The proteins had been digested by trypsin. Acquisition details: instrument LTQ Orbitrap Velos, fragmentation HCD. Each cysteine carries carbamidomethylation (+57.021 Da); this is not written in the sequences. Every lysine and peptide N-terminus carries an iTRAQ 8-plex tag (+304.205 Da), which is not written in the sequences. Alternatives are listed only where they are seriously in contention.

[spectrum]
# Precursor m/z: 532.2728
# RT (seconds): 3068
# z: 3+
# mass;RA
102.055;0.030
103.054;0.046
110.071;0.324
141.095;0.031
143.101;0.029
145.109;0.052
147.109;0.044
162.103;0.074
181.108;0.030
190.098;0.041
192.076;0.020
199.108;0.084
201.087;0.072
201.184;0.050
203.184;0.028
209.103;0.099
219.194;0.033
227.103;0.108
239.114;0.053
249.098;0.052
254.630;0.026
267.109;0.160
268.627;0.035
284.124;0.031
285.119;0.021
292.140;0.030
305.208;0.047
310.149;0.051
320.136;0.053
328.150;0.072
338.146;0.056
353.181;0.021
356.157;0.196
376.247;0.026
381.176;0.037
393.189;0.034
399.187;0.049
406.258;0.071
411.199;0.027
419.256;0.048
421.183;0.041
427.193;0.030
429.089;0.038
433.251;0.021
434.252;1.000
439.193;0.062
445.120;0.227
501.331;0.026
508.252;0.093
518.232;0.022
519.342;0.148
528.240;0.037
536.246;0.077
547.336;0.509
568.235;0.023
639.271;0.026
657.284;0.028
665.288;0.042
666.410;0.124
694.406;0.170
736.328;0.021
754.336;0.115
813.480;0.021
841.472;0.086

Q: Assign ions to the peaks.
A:
mz,ion
102.06,imm(E)
110.07,imm(H)
181.11,int AH-CO
199.11,int PE-CO
201.09,y2-H2O
209.10,int AH
227.10,int PE
239.11,int HE-CO
249.10,int HE-H2O
267.11,int HE
292.14,int TAH-H2O
305.21,cleaved tag
310.15,int TAH
320.14,y6-H2O(2+)
328.15,int PET
338.15,y3-H2O
356.16,y3
399.19,int PETA
406.26,a1
427.19,y4
434.25,b1
439.19,int ETAH
519.34,a2
528.24,y5
536.25,int PETAH
547.34,b2
639.27,y6-H2O
657.28,y6
665.29,int PETAHE
666.41,a3
694.41,b3
736.33,y7-H2O
754.34,y7
813.48,a4
841.47,b4

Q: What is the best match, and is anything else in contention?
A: ELFFPETAHEA (very strong)

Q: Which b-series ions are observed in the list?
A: b1, b2, b3 and b4.

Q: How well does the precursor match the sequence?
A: That is an error of -1.0 ppm, since the calculated m/z is 532.2733.

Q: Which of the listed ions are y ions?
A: y3, y4, y5, y6 and y7.

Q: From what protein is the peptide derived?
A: Phosphomannomutase (Pmm1, A6HT35, Rattus norvegicus), residues 252 to 262.